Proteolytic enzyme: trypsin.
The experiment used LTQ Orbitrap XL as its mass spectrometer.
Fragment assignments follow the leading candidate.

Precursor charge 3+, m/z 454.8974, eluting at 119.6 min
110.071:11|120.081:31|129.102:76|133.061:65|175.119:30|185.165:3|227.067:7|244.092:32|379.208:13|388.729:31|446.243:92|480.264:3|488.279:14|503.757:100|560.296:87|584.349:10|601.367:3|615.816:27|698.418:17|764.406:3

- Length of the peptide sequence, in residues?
  11 residues in total.

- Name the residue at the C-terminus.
  Arginine, written R.

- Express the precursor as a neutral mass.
  The calculation (m/z − 1.00728) × 3 returns 1361.670 Da.

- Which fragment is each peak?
  175.119,y1
379.208,y3
388.729,y6^2
446.243,y7^2
503.757,y8^2
560.296,y9^2
244.092,b2
615.816,y10-NH3^2
227.067,b2-NH3
120.081,Imm-F

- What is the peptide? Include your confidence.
  DQLDDRLQGFR
Match confidence: confident

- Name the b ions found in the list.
  b2.

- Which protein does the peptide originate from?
  DNA-binding response regulator (colR, Q88PE9), residues 83 to 93.